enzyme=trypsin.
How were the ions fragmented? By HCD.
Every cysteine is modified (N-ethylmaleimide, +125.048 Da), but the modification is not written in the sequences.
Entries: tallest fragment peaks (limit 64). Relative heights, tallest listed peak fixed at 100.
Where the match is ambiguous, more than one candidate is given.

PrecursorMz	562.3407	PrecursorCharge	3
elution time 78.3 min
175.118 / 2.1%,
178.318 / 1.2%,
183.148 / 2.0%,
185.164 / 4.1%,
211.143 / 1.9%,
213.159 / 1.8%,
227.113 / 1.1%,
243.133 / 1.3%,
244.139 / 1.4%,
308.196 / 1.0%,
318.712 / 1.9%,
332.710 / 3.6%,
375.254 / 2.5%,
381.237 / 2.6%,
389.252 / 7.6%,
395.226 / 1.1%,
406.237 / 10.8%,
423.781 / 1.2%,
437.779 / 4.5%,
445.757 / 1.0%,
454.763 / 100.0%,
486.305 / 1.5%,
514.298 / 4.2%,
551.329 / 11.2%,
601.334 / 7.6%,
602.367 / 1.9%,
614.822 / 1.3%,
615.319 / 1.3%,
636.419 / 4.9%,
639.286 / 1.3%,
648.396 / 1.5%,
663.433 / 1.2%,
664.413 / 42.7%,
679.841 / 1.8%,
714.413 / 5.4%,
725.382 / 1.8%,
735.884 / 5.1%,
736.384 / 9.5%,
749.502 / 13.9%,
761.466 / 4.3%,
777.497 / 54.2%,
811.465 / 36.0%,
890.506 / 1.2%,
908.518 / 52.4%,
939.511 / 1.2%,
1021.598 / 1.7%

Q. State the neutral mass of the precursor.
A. The value is 1684.000 Da, the product of (m/z − 1.00728) and 3.

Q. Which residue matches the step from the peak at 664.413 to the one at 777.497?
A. The match is leucine or isoleucine (L/I): gap 113.084, residue mass 113.084.

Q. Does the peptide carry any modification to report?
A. Negative.

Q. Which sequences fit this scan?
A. SRPPLILPPLSPLER
P(correct): 99%

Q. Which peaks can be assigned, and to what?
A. 175.118 is y1 | 183.148 is internal-PL-CO | 211.143 is internal-PL | 227.113 is b2-NH3 | 243.133 is internal-LE | 244.139 is b2 | 308.196 is internal-PPL | 332.710 is b6²⁺ | 389.252 is b7²⁺ | 395.226 is internal-PPLS | 406.237 is y7²⁺ | 437.779 is b8²⁺ | 445.757 is y8-H2O²⁺ | 454.763 is y8²⁺ | 486.305 is b9²⁺ | 514.298 is y4 | 551.329 is b5 | 601.334 is y5 | 636.419 is a6 | 664.413 is b6 | 714.413 is y6 | 749.502 is a7 | 777.497 is b7 | 811.465 is y7 | 890.506 is y8-H2O | 908.518 is y8 | 1021.598 is y9

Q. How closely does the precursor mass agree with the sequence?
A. The mass error is -2.0 ppm, as the calculated m/z is 562.3418.

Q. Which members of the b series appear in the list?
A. b2, b5, b6, b7, b8 and b9.

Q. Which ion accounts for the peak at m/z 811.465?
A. The annotation at m/z 811.465 is y7, which stands for the last 7 residues (PLSPLER), charge 1+.

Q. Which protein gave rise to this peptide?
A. Large ribosomal subunit protein mL46 (Rt10032_c24g6702, A0A511KRX3, Rhodotorula toruloides), residues 439 to 453 (shared; other genes: 3).